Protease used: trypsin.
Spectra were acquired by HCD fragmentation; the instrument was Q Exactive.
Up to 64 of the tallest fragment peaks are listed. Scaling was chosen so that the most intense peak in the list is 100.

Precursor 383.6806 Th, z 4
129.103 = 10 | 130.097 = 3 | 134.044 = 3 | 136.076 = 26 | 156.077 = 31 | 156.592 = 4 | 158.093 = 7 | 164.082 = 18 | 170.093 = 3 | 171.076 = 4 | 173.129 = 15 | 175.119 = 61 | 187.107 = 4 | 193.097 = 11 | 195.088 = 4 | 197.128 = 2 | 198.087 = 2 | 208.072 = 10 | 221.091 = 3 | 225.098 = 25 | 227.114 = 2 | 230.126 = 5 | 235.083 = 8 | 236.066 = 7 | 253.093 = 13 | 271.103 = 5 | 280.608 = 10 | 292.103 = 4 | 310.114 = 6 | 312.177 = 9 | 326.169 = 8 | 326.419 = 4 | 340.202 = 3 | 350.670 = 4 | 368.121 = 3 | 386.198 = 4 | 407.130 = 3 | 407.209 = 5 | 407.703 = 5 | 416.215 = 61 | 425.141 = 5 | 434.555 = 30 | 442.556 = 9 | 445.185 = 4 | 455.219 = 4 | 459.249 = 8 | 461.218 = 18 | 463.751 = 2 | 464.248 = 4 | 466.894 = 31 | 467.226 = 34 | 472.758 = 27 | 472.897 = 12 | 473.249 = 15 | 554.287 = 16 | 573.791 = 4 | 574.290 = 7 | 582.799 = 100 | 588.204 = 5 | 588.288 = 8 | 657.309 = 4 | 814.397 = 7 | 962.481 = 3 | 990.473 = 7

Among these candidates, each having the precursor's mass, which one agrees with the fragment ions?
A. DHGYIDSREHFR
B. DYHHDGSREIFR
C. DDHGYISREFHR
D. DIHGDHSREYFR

Candidate C. Ion types: b and y; matched: 8 for A, 2 for B, 15 for C and 2 for D.

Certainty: confident, 99%
Explained peaks: 175.119 is y1, 312.177 is y2, 156.592 is y2^2, 459.249 is y3, 230.126 is y3^2, 588.288 is y4, 416.215 is y6^2, 472.758 is y7^2, 554.287 is y8^2, 582.799 is y9^2, 434.555 is y10^3, 326.169 is y10^4, 472.897 is y11^3, 368.121 is b3, 425.141 is b4, 588.204 is b5, 158.093 is y1-NH3, 814.397 is y6-NH3, 407.209 is y6-H2O^2, 407.703 is y6-NH3^2, 463.751 is y7-H2O^2, 464.248 is y7-NH3^2, 573.791 is y9-H2O^2, 574.290 is y9-NH3^2, 407.130 is b4-H2O, 193.097 is int(GY-CO), 195.088 is int(HG), 221.091 is int(GY), 225.098 is int(DH-CO), 253.093 is int(DH), 310.114 is int(DHG), 136.076 is immonium Y, 326.419 is y10^4 13C